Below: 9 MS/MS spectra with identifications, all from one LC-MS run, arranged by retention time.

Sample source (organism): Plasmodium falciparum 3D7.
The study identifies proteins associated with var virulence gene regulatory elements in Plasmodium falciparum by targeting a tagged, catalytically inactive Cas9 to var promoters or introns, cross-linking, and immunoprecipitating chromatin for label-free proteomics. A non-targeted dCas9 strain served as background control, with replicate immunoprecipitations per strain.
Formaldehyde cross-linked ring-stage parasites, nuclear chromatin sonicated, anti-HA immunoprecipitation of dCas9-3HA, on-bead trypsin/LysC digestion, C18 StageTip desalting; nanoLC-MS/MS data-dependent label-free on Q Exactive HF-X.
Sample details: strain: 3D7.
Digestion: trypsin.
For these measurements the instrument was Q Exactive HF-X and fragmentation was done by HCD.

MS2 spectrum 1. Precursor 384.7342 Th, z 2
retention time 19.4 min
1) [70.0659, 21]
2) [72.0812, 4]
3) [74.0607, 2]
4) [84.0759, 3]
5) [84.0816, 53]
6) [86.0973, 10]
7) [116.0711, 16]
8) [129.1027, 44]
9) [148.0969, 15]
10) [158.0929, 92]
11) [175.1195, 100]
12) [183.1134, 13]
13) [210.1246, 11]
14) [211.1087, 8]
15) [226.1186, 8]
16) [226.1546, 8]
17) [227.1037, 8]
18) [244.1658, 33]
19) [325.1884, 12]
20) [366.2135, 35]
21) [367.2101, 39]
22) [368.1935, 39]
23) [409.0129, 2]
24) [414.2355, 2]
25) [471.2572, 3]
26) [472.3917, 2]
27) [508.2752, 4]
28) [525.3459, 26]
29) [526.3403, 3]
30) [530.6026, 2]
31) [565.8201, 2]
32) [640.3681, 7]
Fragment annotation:
244.1658,y2 +PK
525.3459,y5 +PLA
640.3681,y6 +D
129.1027,y1-H2O
226.1546,y2-H2O
226.1186,b2-H2O
227.1037,b2-NH3
508.2752,b5-NH3
70.0659,imm. P
84.0816,imm. K-NH3
86.0973,imm. L/I
Putative IDs:
  KDPLAPK, probability 95%
Observed mass: 767.454 Da | Order not shown by the fragments: P3-A5, P6-K7

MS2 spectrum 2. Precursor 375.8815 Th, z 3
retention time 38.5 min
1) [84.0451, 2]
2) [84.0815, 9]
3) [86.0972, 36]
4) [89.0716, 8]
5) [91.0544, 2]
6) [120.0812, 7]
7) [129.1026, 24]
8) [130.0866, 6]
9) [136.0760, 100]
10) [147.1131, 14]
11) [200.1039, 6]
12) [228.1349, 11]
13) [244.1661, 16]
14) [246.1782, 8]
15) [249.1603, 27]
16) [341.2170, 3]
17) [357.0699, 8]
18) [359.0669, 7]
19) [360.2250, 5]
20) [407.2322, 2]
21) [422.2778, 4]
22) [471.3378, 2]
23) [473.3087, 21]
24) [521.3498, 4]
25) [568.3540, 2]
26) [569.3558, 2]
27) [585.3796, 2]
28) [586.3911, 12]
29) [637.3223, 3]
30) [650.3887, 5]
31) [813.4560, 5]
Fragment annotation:
147.1131,y1 +K
422.2778,y3 +FK
521.3498,y4 +V
650.3887,y5 +E
813.4560,y6 +Y
407.2322,y6(2+)
200.1039,b2 +AQ
129.1026,y1-H2O
130.0866,y1-NH3
84.0451,imm. E-H2O
84.0815,imm. K-NH3
86.0972,imm. L/I
120.0812,imm. F
136.0760,imm. Y
Putative IDs:
  AQIYEVFKK, probability 99%
Observed mass: 1124.623 Da | Order not shown by the fragments: A1-Q2, F7-K8

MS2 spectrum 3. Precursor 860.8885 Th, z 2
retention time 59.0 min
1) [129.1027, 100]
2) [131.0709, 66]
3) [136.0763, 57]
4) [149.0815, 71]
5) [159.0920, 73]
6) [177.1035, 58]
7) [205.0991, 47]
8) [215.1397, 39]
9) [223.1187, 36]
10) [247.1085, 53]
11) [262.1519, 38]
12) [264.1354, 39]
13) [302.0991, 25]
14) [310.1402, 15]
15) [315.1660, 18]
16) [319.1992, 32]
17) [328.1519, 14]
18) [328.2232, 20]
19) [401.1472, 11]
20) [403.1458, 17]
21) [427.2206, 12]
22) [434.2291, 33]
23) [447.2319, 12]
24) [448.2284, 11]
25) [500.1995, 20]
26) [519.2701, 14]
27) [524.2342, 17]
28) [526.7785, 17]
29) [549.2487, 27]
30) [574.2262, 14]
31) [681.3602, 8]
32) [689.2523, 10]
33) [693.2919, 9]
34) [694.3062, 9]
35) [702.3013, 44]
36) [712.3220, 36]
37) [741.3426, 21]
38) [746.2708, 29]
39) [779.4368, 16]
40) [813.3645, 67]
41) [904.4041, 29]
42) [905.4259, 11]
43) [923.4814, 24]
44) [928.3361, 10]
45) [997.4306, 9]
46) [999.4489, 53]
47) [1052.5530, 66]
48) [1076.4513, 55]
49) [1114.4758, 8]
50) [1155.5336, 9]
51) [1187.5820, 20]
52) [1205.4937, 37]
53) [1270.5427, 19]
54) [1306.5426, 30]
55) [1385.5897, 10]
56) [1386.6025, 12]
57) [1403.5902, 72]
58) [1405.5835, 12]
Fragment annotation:
741.3426,y6
904.4041,y7 +Y
1076.4513,y9 +GD
1205.4937,y10 +E
1306.5426,y11 +T
1403.5902,y12 +P
702.3013,y12(2+)
205.0991,b2 +GF
129.1027,y1-H2O
1385.5897,y12-H2O
693.2919,y12-H2O(2+)
177.1035,a2
302.0991,internal EGD
310.1402,internal PTE-H2O
328.1519,internal PTE
403.1458,internal TEGD
500.1995,internal PTEGD
136.0763,imm. Y
1386.6025,y12-H2O 13C
Putative IDs:
  GFLPTEGDYSYEQSK, probability 99%
Observed mass: 1719.762 Da | Order not shown by the fragments: G1-F2, G7-D8, S10-K15

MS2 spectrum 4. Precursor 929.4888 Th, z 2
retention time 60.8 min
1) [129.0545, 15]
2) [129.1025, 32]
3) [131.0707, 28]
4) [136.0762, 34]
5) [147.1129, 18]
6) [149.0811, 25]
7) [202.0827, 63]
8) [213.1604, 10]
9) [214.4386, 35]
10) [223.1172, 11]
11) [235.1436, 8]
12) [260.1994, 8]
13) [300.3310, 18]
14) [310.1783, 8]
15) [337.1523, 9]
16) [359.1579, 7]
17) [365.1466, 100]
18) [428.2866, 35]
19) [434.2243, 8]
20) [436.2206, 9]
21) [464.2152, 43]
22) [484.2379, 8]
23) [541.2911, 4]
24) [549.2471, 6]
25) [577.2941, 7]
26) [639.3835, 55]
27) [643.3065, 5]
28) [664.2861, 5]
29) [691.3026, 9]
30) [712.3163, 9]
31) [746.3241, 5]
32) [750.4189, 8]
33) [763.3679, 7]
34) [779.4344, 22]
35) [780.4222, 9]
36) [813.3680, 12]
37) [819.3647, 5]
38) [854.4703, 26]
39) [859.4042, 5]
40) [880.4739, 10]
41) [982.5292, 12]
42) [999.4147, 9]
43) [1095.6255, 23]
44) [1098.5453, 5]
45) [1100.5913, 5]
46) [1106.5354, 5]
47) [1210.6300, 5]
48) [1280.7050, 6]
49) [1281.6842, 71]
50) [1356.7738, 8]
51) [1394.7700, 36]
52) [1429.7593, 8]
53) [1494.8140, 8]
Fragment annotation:
147.1129,y1 +K
260.1994,y2 +L
428.2866,y4 +PA
639.3835,y6 +PN
854.4703,y8 +SQ
982.5292,y9 +Q
1095.6255,y10 +L
1281.6842,y12 +GE
1394.7700,y13 +I
202.0827,b2 +SN
365.1466,b3 +Y
464.2152,b4 +V
577.2941,b5 +I
763.3679,b7 +GE
129.1025,y1-H2O
750.4189,y7-NH3
337.1523,a3
436.2206,a4
213.1604,internal VI
136.0762,imm. Y
Putative IDs:
  SNYVIGELQSQPNPALK, probability 99%
Observed mass: 1856.963 Da | Order not shown by the fragments: S1-N2, G6-E7, S10-Q11, P12-N13, P14-A15

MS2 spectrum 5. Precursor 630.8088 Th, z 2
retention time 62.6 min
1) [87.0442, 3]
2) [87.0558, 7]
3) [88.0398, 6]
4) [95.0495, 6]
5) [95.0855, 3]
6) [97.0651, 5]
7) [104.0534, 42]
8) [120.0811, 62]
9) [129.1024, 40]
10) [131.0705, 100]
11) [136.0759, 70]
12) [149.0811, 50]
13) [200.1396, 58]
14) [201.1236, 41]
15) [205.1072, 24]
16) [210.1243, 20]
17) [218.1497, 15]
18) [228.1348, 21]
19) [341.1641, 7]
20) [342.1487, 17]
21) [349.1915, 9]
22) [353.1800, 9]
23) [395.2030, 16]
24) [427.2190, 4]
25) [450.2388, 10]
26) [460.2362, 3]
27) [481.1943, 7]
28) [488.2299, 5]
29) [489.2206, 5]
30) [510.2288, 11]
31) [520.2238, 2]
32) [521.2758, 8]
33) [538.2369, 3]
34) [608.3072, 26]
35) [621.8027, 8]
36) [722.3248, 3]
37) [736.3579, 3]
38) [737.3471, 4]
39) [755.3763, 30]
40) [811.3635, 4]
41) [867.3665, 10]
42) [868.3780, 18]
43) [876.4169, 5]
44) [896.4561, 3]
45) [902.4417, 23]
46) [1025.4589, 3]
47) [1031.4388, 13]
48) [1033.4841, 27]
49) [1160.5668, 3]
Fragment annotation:
218.1497,y2 +AK
349.1915,y3 +M
450.2388,y4 +T
521.2758,y5 +A
608.3072,y6 +S
755.3763,y7 +F
902.4417,y8 +F
1033.4841,y9 +M
228.1348,b2 +QV
129.1024,y1-H2O
201.1236,y2-NH3
210.1243,b2-H2O
341.1641,b3-H2O
342.1487,b3-NH3
488.2299,b4-H2O
489.2206,b4-NH3
1025.4589,b9-H2O
200.1396,a2
621.8027,p-H2O(2+)
104.0534,imm. M
120.0811,imm. F
Putative IDs:
  QVMFFSATMAK, probability 99%
Observed mass: 1259.603 Da | Order not shown by the fragments: Q1-V2, A10-K11

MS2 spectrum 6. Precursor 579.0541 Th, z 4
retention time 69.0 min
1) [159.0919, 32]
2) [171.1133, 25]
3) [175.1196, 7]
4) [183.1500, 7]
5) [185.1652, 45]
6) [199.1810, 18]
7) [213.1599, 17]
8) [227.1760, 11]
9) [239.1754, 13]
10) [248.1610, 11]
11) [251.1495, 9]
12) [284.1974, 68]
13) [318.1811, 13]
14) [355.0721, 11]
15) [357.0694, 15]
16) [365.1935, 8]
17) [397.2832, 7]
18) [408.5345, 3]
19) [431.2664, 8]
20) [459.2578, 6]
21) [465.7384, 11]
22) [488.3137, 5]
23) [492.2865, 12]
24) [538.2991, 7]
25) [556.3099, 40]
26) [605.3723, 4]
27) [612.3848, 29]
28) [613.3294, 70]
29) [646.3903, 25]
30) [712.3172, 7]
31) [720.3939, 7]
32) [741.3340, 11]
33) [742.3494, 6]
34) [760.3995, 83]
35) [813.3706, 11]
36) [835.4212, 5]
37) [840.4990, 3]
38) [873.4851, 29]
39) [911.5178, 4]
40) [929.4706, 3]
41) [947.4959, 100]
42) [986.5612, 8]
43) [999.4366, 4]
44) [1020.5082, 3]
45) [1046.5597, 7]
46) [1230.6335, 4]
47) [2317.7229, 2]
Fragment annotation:
248.1610,y2 +TK
492.2865,y4 +MI
605.3723,y5 +I
720.3939,y6 +D
835.4212,y7 +D
1020.5082,y9 +NA
1230.6335,y11 +PI
251.1495,b2 +HI
365.1935,b3 +N
741.3340,b6 +FND
Putative IDs:
  HINFNDLTKPINADDIMITK, probability 90%
Observed mass: 2312.187 Da | Order not shown by the fragments: H1-I2, F4-D6, L7-K9, P10-I11, N12-A13, M17-I18, T19-K20

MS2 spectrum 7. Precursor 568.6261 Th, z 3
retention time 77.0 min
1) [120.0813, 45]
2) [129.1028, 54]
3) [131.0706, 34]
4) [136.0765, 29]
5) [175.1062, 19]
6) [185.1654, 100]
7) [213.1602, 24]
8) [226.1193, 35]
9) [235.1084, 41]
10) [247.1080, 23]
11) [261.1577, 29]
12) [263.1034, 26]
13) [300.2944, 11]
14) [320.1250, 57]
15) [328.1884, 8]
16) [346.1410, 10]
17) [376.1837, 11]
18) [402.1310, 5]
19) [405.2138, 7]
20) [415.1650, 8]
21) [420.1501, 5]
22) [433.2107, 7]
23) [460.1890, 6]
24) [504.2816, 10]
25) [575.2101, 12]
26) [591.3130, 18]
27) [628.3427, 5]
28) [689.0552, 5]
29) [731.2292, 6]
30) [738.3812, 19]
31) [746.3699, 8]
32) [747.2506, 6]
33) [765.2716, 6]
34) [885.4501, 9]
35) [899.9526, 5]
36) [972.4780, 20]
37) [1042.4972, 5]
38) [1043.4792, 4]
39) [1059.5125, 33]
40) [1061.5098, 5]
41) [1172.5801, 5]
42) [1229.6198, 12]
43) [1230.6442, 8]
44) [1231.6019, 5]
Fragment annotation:
261.1577,y2 +NK
376.1837,y3 +D
504.2816,y4 +K
591.3130,y5 +S
738.3812,y6 +F
885.4501,y7 +F
972.4780,y8 +S
1059.5125,y9 +S
1229.6198,y11 +GL
746.3699,y13(2+) +DF
213.1602,b2 +IV
328.1884,b3 +D
129.1028,y1-H2O
1042.4972,y9-NH3
185.1654,a2
235.1084,internal SF
263.1034,internal DF
320.1250,internal DFG
405.2138,internal FGLS
433.2107,internal DFGL
120.0813,imm. F
Putative IDs:
  IVDFGLSSFFSKDNK, probability 99%
Observed mass: 1702.856 Da | Order not shown by the fragments: I1-V2, G5-L6, N14-K15

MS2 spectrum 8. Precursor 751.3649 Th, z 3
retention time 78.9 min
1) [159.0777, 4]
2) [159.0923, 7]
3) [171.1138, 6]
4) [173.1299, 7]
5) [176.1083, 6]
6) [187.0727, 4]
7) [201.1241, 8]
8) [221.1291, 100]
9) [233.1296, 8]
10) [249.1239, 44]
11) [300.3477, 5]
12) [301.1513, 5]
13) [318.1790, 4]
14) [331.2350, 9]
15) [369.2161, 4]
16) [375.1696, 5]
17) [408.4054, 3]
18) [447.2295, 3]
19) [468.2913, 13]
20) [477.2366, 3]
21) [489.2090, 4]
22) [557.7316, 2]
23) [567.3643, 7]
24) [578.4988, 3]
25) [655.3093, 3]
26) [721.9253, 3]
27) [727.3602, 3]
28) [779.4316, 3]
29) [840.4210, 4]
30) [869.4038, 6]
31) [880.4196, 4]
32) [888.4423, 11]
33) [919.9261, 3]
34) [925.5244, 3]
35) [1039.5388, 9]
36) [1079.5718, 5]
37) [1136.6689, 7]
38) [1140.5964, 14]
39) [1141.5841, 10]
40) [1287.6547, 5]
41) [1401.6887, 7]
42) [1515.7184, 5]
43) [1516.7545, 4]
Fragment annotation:
331.2350,y3 +ALK
468.2913,y4 +H
567.3643,y5 +V
1039.5388,y9
1140.5964,y10 +T
1287.6547,y11 +F
1401.6887,y12 +N
1515.7184,y13 +N
888.4423,y15(2+) +PY
249.1239,b2 +TF
477.2366,b4 +ID
221.1291,a2
375.1696,internal PYN
489.2090,internal PYNN
Putative IDs:
  TFIDPYNNFTDDEIVHALK, probability 99%
Observed mass: 2251.073 Da | Order not shown by the fragments: T1-F2, I3-D4, P5-Y6, D11-I14, A17-K19

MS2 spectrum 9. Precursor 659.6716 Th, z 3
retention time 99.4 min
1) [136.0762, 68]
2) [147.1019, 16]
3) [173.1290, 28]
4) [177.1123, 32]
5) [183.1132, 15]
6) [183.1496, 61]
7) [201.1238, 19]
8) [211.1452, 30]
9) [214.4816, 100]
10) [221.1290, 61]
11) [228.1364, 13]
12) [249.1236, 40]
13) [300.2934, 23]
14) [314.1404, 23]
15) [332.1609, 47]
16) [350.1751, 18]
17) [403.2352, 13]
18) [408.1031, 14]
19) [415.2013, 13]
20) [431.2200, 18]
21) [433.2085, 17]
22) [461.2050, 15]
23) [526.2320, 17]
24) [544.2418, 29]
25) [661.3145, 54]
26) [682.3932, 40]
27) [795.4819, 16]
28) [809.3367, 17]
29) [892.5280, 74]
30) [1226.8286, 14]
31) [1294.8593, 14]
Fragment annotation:
221.1290,y3(2+) +FFK
682.3932,y5 +IQ
795.4819,y6 +I
892.5280,y7 +P
228.1364,b2 +LN
809.3367,b7
461.2050,b4-NH3
136.0762,imm. Y
Putative IDs:
  LNSYESDYIPIIQFFK, probability 90%
Observed mass: 1975.993 Da | Order not shown by the fragments: L1-N2, S3-D7, Y8-I9, I12-Q13, F14-K16